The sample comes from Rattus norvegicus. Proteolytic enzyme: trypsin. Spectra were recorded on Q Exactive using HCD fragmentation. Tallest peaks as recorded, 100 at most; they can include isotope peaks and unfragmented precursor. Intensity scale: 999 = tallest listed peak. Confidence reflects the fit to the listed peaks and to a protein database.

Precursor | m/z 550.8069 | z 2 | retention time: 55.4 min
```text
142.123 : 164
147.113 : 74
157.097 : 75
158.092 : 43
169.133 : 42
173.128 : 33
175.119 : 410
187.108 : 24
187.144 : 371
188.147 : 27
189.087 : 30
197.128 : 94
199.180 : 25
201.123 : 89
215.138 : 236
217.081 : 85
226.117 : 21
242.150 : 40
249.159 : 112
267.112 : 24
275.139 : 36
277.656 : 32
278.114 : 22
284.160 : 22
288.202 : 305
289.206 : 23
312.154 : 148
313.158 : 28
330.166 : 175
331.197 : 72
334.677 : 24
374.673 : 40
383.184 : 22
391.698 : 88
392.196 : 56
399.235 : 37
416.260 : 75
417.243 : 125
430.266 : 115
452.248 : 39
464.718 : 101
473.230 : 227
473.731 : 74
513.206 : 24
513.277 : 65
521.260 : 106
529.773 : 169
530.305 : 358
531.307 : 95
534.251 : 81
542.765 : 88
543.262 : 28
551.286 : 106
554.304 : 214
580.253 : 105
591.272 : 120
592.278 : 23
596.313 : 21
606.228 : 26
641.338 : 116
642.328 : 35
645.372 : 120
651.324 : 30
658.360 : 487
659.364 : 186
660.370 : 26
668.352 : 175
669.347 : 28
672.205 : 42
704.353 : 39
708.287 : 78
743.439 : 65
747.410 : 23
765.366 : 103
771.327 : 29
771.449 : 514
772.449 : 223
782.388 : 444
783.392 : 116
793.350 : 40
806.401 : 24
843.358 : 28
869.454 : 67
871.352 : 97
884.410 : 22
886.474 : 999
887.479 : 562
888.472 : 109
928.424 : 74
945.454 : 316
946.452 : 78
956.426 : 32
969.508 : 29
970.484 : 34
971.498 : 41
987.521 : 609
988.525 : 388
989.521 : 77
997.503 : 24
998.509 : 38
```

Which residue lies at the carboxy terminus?
It is arginine (R).

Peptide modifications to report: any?
No, none to report.

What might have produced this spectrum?
1) ITDLQNQLR - high

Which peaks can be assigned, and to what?
158.092 = y(1)-NH3, 175.119 = y(1), 187.144 = a(2), 188.147 = a(2) 13C, 189.087 = internal TD-CO, 197.128 = b(2)-H2O, 215.138 = b(2), 217.081 = internal TD, 242.150 = internal LQ, 288.202 = y(2), 289.206 = y(2) 13C, 312.154 = b(3)-H2O, 313.158 = b(3)-H2O 13C, 330.166 = b(3), 399.235 = y(3)-NH3, 416.260 = y(3), 513.277 = y(4)-NH3, 530.305 = y(4), 531.307 = y(4) 13C, 641.338 = y(5)-NH3, 658.360 = y(5), 659.364 = y(5) 13C, 660.370 = y(5) 13C2, 771.449 = y(6), 772.449 = y(6) 13C, 869.454 = y(7)-NH3, 886.474 = y(7), 887.479 = y(7) 13C, 969.508 = y(8)-H2O, 970.484 = y(8)-NH3, 987.521 = y(8), 988.525 = y(8) 13C, 989.521 = y(8) 13C2